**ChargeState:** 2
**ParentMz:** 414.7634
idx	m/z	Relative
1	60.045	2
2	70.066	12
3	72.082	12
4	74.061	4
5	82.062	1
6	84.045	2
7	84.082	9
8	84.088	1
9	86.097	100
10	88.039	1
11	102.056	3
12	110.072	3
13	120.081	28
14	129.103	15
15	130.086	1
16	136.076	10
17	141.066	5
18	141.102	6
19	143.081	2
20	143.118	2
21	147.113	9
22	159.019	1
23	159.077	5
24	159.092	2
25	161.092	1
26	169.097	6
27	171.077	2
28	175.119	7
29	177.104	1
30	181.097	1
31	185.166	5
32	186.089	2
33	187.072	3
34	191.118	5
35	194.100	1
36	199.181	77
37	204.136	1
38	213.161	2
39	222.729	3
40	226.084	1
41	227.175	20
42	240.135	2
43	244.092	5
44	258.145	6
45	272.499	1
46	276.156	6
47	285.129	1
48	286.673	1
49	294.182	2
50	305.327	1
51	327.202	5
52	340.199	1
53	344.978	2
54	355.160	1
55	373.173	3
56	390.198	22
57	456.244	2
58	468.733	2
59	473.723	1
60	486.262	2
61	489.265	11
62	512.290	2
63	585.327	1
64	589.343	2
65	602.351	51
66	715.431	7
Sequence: LILVNEK
Conf.: near certain, 99%
Calculated mass: 827.5117 Da | Intensity explained: 72% | From protein: ATP-dependent 6-phosphofructokinase (BJF96_g7859, A0A2J8BVE9) | Taxon: Verticillium dahliae
What each peak is:
m/z 86.10: imm. L/I
m/z 199.18: a2
m/z 602.35: y5
m/z 390.20: y3
m/z 227.18: b2
m/z 129.10: y1-H2O
m/z 72.08: imm. V
m/z 489.27: y4
m/z 147.11: y1
m/z 84.08: imm. K-NH3
m/z 715.43: y6
m/z 276.16: y2
m/z 258.15: y2-H2O
m/z 244.09: int. NE
m/z 327.20: int. LVN
m/z 185.17: int. LV-CO
m/z 102.06: imm. E
m/z 373.17: y3-NH3
m/z 84.05: imm. E-H2O
m/z 456.24: int. LVNE
m/z 213.16: int. LV
m/z 226.08: int. NE-H2O
m/z 585.33: y5-NH3
m/z 130.09: y1-NH3

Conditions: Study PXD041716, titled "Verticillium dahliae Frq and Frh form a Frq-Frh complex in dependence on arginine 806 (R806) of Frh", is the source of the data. The sample originates from Verticillium dahliae JR2. Recorded for this sample: strain: JR2; material: mycelium; medium: simulated xylem medium; time: 2 days; extract: GFP pull-down eluate. Protease for the digest: trypsin. Note that the instrument was Q Exactive HF. Fragments with a clear isotope pattern were recalculated as singly charged ions.